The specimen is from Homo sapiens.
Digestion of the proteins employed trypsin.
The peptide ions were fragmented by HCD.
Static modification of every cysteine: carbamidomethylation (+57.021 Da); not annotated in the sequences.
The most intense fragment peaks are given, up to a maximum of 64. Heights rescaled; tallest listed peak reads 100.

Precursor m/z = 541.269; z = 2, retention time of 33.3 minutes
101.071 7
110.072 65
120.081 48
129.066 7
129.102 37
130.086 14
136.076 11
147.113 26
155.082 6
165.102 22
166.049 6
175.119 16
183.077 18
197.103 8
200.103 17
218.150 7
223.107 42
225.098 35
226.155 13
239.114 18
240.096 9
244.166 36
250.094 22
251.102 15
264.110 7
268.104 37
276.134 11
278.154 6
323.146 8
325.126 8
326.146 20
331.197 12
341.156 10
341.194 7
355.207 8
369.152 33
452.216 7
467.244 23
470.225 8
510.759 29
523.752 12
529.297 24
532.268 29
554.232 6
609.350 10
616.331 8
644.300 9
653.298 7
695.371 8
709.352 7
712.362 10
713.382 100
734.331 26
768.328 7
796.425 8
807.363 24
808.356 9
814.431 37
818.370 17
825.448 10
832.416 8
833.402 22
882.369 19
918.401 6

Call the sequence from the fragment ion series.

The precursor has m/z 541.269 and charge 2+, which gives a neutral mass of 1080.523 Da.

y series, C-terminal end first, starting from the mass of water plus a proton (19.018):
y1 147.113: +128.095 = K
y2 244.166: +97.053 = P
y3 331.197: +87.031 = S
y5 529.297: +198.100 = a gap, perhaps P + T
y6 616.331: +87.034 = S
y7 713.382: +97.051 = P
y8 814.431: +101.049 = T
From the last y ion to the whole peptide (MH+): 267.10 = an unresolved gap

With a proton (1.007) as the starting point, the b ladder from the N-terminus reads:
b? 268.104: +267.097 = an unresolved gap
b? 369.152: +101.048 = T

Reading, N- to C-terminus: (267.097 Da)TPS(198.100 Da)SPK (unresolved stretches are given as masses).

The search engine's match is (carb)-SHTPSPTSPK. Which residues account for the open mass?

(carb)-SH weighs 267.097, for the gap of 267.097.
PT weighs 198.100, for the gap of 198.100.
Calculated mass 1080.520 Da; observed 1080.523 Da.

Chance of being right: 0.99
Ion assignments: 713.38 [y7+], 110.07 [imm. H], 814.43 [y8+], 129.10 [y1-H2O+], 268.10 [b2+], 244.17 [y2+], 369.15 [b3+], 147.11 [y1+], 529.30 [y5+], 467.24 [y9-H2O++], 250.09 [b2-H2O+], 239.11 [internal HT], 130.09 [y1-NH3+], 226.16 [y2-H2O+], 331.20 [y3+], 341.16 [a3+], 616.33 [y6+], 470.23 [internal PSPTS], 695.37 [y7-H2O+], 796.43 [y8-H2O+]